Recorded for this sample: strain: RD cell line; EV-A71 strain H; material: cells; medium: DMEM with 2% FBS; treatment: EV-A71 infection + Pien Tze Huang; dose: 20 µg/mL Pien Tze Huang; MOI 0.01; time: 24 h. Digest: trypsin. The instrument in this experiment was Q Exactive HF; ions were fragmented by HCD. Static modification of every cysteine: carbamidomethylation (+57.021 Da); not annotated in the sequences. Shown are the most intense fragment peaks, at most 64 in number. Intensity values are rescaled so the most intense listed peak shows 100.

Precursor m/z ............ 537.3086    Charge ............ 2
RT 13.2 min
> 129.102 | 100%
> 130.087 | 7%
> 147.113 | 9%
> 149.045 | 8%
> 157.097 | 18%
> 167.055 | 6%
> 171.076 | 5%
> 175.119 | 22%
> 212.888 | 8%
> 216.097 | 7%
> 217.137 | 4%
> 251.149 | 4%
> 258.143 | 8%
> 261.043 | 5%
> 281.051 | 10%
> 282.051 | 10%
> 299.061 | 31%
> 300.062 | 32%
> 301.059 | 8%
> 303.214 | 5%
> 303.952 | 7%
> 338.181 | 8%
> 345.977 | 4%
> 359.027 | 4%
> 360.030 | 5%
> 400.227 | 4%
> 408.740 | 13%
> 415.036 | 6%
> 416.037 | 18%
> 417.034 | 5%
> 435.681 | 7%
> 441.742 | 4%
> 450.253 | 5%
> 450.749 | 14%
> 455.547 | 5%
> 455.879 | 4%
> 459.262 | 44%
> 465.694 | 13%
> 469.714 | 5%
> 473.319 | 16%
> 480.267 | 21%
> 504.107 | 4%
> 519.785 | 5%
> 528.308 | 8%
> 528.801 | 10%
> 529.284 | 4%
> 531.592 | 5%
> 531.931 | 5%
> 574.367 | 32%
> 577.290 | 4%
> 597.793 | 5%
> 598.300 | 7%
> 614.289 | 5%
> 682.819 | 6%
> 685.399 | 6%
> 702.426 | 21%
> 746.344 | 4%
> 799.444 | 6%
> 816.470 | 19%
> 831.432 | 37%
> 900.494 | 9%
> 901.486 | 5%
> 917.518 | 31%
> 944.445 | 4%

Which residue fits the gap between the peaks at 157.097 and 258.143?
Spacing 101.046 -> threonine (T), residue mass 101.048.

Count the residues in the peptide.
Peptide length = 10 residues.

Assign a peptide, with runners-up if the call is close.
GVTNQTGLKR - 99%

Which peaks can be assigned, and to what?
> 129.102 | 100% a2
> 130.087 | 7% ?
> 147.113 | 9% ?
> 149.045 | 8% ?
> 157.097 | 18% b2
> 167.055 | 6% ?
> 171.076 | 5% ?
> 175.119 | 22% y1
> 212.888 | 8% ?
> 216.097 | 7% internal TN
> 217.137 | 4% ?
> 251.149 | 4% ?
> 258.143 | 8% b3
> 261.043 | 5% ?
> 281.051 | 10% ?
> 282.051 | 10% ?
> 299.061 | 31% ?
> 300.062 | 32% ?
> 301.059 | 8% ?
> 303.214 | 5% y2
> 303.952 | 7% ?
> 338.181 | 8% ?
> 345.977 | 4% ?
> 359.027 | 4% ?
> 360.030 | 5% ?
> 400.227 | 4% y7-NH3^2+
> 408.740 | 13% y7^2+
> 415.036 | 6% ?
> 416.037 | 18% ?
> 417.034 | 5% ?
> 435.681 | 7% ?
> 441.742 | 4% b9-NH3^2+
> 450.253 | 5% b9^2+
> 450.749 | 14% y8-NH3^2+
> 455.547 | 5% ?
> 455.879 | 4% ?
> 459.262 | 44% y8^2+
> 465.694 | 13% ?
> 469.714 | 5% ?
> 473.319 | 16% y4
> 480.267 | 21% ?
> 504.107 | 4% ?
> 519.785 | 5% ?
> 528.308 | 8% ?
> 528.801 | 10% ?
> 529.284 | 4% ?
> 531.592 | 5% ?
> 531.931 | 5% ?
> 574.367 | 32% y5
> 577.290 | 4% ?
> 597.793 | 5% ?
> 598.300 | 7% ?
> 614.289 | 5% ?
> 682.819 | 6% ?
> 685.399 | 6% y6-NH3
> 702.426 | 21% y6
> 746.344 | 4% ?
> 799.444 | 6% y7-NH3
> 816.470 | 19% y7
> 831.432 | 37% ?
> 900.494 | 9% y8-NH3
> 901.486 | 5% ?
> 917.518 | 31% y8
> 944.445 | 4% ?